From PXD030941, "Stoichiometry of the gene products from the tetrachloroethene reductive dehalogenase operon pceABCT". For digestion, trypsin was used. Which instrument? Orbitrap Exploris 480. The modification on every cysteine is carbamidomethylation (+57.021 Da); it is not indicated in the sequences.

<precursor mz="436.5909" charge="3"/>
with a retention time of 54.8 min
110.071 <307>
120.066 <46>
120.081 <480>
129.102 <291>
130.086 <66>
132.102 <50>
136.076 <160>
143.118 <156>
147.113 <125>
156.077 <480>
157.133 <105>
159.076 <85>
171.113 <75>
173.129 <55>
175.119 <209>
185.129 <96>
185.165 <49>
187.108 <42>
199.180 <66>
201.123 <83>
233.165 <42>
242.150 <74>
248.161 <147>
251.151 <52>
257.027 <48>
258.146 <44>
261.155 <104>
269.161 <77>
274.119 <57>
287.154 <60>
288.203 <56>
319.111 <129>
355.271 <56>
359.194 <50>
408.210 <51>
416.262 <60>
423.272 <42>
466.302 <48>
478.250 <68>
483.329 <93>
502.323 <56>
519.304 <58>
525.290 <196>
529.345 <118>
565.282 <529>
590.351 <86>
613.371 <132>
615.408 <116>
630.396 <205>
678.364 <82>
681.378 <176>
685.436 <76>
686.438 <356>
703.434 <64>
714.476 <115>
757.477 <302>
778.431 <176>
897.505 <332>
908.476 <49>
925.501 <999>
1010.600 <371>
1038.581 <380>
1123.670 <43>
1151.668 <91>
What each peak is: y1 +K 147.113 | y2 +T 248.161 | y4 +TE 478.250 | y5 +S 565.282 | y6 +I 678.364 | b3 +KLI 355.271 | b4 +Q 483.329 | b5 +F 630.396 | y1-H2O 129.102 | y1-NH3 130.086 | y3-H2O 359.194 | b4-NH3 466.302 | b4-H2O(2+) 233.165 | b5-NH3 613.371 | Imm-F 120.081
Top hit: KLIQFISTETK - 99%
Intensity explained: 25%; Bonds covered: 7 of 10; Neutral mass: 1306.751 Da